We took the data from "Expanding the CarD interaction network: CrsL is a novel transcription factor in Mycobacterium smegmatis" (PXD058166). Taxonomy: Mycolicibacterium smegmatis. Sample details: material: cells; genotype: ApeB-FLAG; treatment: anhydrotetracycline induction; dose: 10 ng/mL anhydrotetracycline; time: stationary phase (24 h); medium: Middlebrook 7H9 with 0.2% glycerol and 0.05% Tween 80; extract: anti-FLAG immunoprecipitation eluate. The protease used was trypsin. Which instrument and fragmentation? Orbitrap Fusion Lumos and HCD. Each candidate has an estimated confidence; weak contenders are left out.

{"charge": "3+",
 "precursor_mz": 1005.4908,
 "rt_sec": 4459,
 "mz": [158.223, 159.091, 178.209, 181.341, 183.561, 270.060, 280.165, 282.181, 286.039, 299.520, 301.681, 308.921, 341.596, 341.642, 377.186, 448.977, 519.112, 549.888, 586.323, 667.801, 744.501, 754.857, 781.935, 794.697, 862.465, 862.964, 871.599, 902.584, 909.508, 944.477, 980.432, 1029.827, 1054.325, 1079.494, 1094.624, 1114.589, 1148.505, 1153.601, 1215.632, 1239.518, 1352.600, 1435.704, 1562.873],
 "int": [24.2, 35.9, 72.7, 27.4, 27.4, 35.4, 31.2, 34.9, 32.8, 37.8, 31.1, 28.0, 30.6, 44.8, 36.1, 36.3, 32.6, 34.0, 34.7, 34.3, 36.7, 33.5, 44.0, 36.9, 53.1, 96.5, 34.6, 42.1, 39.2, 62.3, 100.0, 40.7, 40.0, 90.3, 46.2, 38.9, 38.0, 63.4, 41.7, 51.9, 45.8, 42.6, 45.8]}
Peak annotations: 586.32 is y4, 944.48 is y7, 1114.59 is y9, 1215.63 is y10, 1435.70 is y12, 282.18 is b3, 980.43 is b10, 1079.49 is b11, 1239.52 is b12, 1352.60 is b13, 159.09 is immonium W
Proposed sequence: APLPGDQDADVC[+57.0215]IVGAGYTGLWTAYYLK
Assignment confidence: 0.90
Alternative assignments: none found
Modified residues: carbamidomethylation on C12
Chemical formula: C138H204N32O42S
Precursor mass error: -0.9 ppm
Share of listed intensity explained: 31%
Backbone bonds with an ion: 10 of 27
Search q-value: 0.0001
Order not fixed by the main ion series: A1-L3, P4-D10, V14-A16, G17-Y18, G20-L21, W22-A24, Y25-K28